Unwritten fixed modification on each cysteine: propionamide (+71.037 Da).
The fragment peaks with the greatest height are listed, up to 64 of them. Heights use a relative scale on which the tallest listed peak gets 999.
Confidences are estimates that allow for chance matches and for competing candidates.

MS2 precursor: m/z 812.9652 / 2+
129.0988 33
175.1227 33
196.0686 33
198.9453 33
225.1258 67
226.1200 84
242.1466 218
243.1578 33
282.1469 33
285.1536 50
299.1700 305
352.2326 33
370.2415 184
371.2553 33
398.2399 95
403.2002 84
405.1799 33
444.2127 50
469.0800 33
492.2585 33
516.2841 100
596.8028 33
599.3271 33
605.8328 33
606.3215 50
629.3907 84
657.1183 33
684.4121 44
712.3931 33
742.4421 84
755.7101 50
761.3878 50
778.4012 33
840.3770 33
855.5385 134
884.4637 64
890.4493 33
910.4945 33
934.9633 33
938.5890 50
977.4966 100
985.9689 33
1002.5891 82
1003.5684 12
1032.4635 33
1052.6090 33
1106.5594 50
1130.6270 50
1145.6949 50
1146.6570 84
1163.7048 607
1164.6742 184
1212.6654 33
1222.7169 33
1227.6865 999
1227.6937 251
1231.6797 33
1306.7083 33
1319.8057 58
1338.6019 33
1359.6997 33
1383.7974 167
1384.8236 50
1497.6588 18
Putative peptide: LQGVPQM[Oxidation]LILLNGGR (confident, 99%)
Mods: oxidation on M7 | Molecular formula: C71H125N21O20S | Calculated mass: 1623.9130 Da | Precursor error: +1.7 ppm | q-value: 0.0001 | Residues the ladder does not order: L1-Q2, N12-R15
What each peak is: y4 (403.2002), y5 (516.2841), y8 (855.5385), y9 (1002.5891), y10 (1130.6270), y11 (1227.6865), y13 (1383.7974), b2 (242.1466), b3 (299.1700), b4 (398.2399), b11 (1222.7169), y11-NH3++ (605.8328), b2-NH3 (225.1258), b3-NH3 (282.1469), b6-NH3 (606.3215), a4 (370.2415), internal-QGV (285.1536)

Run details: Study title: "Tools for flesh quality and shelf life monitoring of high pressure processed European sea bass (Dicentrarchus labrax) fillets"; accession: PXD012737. Sample from Dicentrarchus labrax. Recorded for this sample: run type: pooled QC. Proteins were cut into peptides with trypsin. The instrument used was TripleTOF 5600.